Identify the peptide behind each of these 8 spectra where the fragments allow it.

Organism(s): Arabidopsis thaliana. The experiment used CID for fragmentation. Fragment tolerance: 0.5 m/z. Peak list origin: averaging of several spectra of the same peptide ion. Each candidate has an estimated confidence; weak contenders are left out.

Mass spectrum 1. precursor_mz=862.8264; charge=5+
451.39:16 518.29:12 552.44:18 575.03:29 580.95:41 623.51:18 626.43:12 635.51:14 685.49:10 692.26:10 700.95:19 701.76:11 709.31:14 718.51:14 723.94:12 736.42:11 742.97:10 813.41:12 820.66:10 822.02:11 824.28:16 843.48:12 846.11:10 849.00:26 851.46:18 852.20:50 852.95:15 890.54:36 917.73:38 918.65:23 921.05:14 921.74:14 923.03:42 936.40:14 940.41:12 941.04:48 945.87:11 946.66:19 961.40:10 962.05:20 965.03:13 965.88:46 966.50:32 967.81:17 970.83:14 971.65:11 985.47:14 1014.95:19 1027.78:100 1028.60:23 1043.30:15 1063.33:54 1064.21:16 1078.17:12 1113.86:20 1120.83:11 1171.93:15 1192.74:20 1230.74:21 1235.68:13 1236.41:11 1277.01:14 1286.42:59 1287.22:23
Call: [+304.2054]-C[+57.0215]PEEIGAGDQGHMFGYATDETPELMPLSHVLATK[+304.2054]
Reliability: 0.99
Source protein: S-adenosylmethionine synthase 1 (SAM1, P23686)
Peak identities: y1 at 451.39 | y2 at 552.44 | y3 at 623.51 | y4 at 736.42 | y9 2+ at 635.51 | b14 2+ at 917.73 | b16 2+ at 1027.78 | b17 2+ at 1063.33 | b20 2+ at 1235.68 | b21 2+ at 1286.42 | y4-H2O at 718.51

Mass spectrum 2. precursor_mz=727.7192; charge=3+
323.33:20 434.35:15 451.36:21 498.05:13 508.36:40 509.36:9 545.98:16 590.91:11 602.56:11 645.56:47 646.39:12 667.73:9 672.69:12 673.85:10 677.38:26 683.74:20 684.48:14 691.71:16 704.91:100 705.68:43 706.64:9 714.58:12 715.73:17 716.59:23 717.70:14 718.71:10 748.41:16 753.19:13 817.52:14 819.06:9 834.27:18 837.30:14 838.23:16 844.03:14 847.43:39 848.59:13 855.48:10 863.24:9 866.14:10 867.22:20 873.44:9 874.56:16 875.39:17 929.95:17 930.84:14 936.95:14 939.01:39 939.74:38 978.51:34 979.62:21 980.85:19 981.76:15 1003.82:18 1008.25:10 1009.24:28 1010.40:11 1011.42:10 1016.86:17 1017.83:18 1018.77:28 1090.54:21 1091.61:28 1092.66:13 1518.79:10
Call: [+304.2054]-EGADAVMLSGETAHGK[+304.2054]
Reliability: 0.99
Source protein: Plastidial pyruvate kinase 2 (PKP2, Q9FLW9)
Peak identities: y1 at 451.36 | y2 at 508.36 | y3 at 645.56 | y3 2+ at 323.33 | y4 at 716.59 | y5 at 817.52 | y8 at 1090.54 | y8 2+ at 545.98 | y9 2+ at 602.56 | y12 2+ at 753.19 | y15 2+ at 874.56 | b4 at 677.38 | b5 at 748.41 | b6 at 847.43 | b7 at 978.51 | b8 at 1091.61 | b15 2+ at 866.14 | b13-H2O at 1518.79 | b1 or y1-NH3 at 434.35 | y2 M+1 at 509.36 | y3 M+1 at 646.39 | b6 M+1 at 848.59 | b7 M+1 at 979.62 | b8 M+1 at 1092.66

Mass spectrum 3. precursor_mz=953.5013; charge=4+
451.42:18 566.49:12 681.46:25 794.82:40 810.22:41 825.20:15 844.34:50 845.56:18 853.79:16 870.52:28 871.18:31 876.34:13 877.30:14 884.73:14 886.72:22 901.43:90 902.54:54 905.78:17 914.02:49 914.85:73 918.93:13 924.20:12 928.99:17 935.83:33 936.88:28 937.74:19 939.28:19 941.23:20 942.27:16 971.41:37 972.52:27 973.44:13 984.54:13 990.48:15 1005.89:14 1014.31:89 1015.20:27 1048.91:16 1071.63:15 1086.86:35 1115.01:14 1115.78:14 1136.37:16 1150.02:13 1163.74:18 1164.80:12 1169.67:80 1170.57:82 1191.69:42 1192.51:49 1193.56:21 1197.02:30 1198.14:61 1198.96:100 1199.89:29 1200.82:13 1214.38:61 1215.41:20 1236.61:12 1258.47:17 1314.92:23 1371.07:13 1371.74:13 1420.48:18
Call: [+304.2054]-ETATVMQEFTQSGGVRPFGVSLLVAGYDDK[+304.2054]
Reliability: 0.90
Peak identities: y2 at 566.49 | y3 at 681.46 | y4 at 844.34 | y5 at 901.43 | y7 at 1071.63 | y15 2+ at 971.41 | b15 2+ at 935.83 | b16 2+ at 1014.31 | b18 2+ at 1136.37 | b20 2+ at 1214.38 | b23 2+ at 1371.07 | b24 2+ at 1420.48 | y1 or y5 2+ at 451.42 | y5 M+1 at 902.54

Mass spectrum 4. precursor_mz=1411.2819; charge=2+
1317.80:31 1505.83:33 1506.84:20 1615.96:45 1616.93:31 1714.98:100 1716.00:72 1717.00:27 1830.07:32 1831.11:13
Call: [+304.2054]-MLAVLEQNILWVNPDC[+57.0215]GLK[+304.2054]
Reliability: 0.60
Other candidates: anything else - 0.40
Peak identities: y10 at 1505.83 | b11 at 1615.96 | b12 at 1714.98 | y10 M+1 at 1506.84 | b11 M+1 at 1616.93 | b12 M+1 at 1716.00

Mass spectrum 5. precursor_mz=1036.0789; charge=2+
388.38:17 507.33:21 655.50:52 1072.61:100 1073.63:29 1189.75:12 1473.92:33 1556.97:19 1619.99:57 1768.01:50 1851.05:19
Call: [+304.2054]-M[+15.9949]FTSIVGNVFGFK[+304.2054]
Reliability: 0.90
Source protein: Ribulose bisphosphate carboxylase large chain (rbcL, O03042)
Peak identities: y3 at 655.50 | y7 at 1072.61 | y12 at 1619.99 | b11 at 1473.92 | y7 M+1 at 1073.63

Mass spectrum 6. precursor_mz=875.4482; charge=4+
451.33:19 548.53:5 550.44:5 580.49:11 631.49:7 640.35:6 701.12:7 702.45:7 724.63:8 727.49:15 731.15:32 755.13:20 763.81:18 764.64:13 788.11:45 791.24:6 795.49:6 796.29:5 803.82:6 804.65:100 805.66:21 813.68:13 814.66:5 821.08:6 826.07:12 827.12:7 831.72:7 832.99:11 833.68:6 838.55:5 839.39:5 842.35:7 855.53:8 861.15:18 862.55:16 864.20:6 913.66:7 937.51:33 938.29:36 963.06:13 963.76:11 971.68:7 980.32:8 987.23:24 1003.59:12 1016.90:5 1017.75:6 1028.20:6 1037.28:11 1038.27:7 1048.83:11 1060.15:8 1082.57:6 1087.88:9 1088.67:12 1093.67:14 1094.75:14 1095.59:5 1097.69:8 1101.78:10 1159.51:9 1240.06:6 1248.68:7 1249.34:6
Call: [+304.2054]-TFNEALDTTQTVIWNGPM[+15.9949]GVFEFEK[+304.2054]
Reliability: 0.98
Source protein: Phosphoglycerate kinase 2, chloroplastic (At1g56190, P50318)
Peak identities: y1 at 451.33 | y2 at 580.49 | y3 at 727.49 | y5 at 1003.59 | y7 at 1159.51 | y9 2+ at 702.45 | y10 2+ at 731.15 | y11 2+ at 788.11 | y13 2+ at 937.51 | y14 2+ at 987.23 | y16 2+ at 1101.78 | b12 2+ at 813.68 | b14 2+ at 963.06 | b16 2+ at 1048.83 | b20 2+ at 1248.68 | y4-H2O at 838.55 | b12-H2O 2+ at 804.65 | b13-H2O 2+ at 861.15

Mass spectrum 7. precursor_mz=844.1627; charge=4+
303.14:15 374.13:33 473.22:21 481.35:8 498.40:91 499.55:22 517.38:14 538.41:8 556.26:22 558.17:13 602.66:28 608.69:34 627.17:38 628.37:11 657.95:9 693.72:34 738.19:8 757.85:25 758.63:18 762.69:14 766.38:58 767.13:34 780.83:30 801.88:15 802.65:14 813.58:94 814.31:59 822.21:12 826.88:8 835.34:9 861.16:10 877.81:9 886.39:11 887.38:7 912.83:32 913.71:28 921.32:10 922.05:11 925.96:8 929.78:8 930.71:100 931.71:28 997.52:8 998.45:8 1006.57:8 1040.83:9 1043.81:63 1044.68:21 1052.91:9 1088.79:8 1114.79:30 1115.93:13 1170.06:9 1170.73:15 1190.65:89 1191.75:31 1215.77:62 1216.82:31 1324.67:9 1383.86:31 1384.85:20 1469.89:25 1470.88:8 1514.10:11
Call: [+304.2054]-VIPNFMC[+57.0215]QGGDFTAGN[+0.9840]GTGGESIYGSK[+304.2054]
Reliability: 0.90
Source protein: Peptidyl-prolyl cis-trans isomerase CYP18-3 (CYP18-3, P34790)
Peak identities: y2 at 538.41 | y12 2+ at 738.19 | y13 2+ at 766.38 | y14 2+ at 801.88 | y16 2+ at 925.96 | y19 2+ at 1040.83 | b2 at 517.38 | b6 at 1006.57 | b13 2+ at 886.39 | b14 2+ at 922.05

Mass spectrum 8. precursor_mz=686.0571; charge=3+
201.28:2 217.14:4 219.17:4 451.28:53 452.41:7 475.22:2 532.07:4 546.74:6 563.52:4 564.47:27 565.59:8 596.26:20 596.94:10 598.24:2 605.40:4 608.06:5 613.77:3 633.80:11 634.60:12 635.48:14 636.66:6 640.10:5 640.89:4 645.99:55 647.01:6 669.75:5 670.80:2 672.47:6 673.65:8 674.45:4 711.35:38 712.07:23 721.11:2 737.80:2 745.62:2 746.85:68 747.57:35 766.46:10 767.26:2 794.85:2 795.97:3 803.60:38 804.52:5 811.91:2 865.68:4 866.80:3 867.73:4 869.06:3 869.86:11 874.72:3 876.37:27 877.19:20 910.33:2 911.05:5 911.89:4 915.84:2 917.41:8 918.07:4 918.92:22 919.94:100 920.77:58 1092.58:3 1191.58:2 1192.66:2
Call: [+304.2054]-SGNASLEEVVMALK[+304.2054]
Reliability: 0.99
Peak identities: y1 at 451.28 | y2 at 564.47 | y3 at 635.48 | y4 at 766.46 | y5 at 865.68 | y10 2+ at 712.07 | y11 2+ at 747.57 | b3 at 563.52 | b4 at 634.60 | b8 at 1092.58 | b9 at 1191.58 | b9 2+ at 596.26 | b10 2+ at 645.99 | b11 2+ at 711.35 | b12 2+ at 746.85 | b13 2+ at 803.60 | y1 M+1 at 452.41 | y2 M+1 at 565.59 | y3 M+1 at 636.66 | y4 M+1 at 767.26 | y5 M+1 at 866.80